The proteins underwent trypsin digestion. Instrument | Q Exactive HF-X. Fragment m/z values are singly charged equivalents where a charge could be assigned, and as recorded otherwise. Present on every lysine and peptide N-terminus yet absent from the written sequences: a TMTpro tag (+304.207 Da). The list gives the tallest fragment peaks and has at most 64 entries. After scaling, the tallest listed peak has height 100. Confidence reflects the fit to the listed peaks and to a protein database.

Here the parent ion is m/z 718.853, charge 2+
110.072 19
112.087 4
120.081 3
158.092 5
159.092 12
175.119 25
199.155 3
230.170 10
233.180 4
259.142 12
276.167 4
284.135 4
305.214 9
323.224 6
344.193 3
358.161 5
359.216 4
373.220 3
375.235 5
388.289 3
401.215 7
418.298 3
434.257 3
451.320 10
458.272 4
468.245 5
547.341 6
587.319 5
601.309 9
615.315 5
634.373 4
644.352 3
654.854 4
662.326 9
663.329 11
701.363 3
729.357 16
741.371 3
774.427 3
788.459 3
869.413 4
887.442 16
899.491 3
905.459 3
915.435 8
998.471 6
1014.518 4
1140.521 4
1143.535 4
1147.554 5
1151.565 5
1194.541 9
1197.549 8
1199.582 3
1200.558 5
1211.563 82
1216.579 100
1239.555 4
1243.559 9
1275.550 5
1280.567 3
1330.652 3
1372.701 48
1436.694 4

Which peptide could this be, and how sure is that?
{"M[Dioxidation]FNWM[Oxidation]VTR": 0.90}

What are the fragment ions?
y1 = 175.119; y2 = 276.167; y3 = 375.235; b1 = 468.245; b2 = 615.315; b3 = 729.357; b4 = 915.435; y1-NH3 = 158.092; y2-NH3 = 259.142; y4-CH4SO = 458.272; y5-CH4SO = 644.352; y7-CH4SO = 905.459; b5-CH4SO = 998.471; b6-H2O = 1143.535; a2 = 587.319; a3 = 701.363; a4 = 887.442; prec = 1436.694; Imm-R-NH3 = 112.087; Imm-F = 120.081; Imm-W = 159.092; tag ion = 305.214

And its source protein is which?
Myosin-6 (MYH6, P13533), residues 436 to 443 (other genes whose proteins hold it: 1).

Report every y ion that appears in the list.
y1, y2 and y3.

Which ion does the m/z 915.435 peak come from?
Peak at m/z 915.435, assigned b4: the first 4 residues (MFNW), charge 1+.

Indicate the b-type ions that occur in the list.
b1, b2, b3 and b4.